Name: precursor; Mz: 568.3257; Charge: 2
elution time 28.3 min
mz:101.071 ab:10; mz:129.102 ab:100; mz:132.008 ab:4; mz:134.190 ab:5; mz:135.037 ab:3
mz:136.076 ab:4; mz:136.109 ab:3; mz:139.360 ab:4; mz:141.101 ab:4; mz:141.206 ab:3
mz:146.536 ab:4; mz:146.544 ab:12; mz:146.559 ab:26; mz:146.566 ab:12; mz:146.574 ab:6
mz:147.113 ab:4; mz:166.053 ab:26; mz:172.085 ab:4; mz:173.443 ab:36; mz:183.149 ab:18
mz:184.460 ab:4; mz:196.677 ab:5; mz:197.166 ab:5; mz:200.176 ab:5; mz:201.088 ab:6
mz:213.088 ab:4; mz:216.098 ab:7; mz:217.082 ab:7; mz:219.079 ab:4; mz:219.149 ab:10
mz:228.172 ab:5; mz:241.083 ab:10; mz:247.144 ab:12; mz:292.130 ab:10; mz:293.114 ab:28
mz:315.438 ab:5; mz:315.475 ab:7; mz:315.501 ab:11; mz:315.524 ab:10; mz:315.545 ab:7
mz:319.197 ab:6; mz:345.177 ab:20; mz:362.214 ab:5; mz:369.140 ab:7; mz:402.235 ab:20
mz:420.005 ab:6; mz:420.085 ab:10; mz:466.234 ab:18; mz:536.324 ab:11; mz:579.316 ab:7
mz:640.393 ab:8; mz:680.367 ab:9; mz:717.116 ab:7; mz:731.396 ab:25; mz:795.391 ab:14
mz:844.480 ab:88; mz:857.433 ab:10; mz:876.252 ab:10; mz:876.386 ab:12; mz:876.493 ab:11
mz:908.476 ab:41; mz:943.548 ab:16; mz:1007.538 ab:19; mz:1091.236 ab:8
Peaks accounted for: 129.102 -> y1-H2O, 844.480 -> y8-CH4SO, 908.476 -> y8, 731.396 -> y7-CH4SO, 402.235 -> y4-CH4SO, 1007.538 -> y9, 466.234 -> y4, 943.548 -> y9-CH4SO, 795.391 -> y7, 536.324 -> precursor-CH4SO++, 680.367 -> y6, 579.316 -> y5, 319.197 -> y3, 228.172 -> b2, 200.176 -> a2, 147.113 -> y1
Candidates, best first:
#1 KVLDTIM[+15.9949]ATK (confidence 0.99)
Calculated mass: 1134.6318 Da; Explained intensity: 46%; Residues whose order the peaks leave open: A8-T9

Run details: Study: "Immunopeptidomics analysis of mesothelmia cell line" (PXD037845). The material is from Homo sapiens. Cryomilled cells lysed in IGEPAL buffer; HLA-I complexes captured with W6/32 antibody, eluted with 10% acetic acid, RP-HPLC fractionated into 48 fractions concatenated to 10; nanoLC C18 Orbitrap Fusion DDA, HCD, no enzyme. The spectra come from peptides that were not subjected to protease digestion. Instrument = Orbitrap Fusion.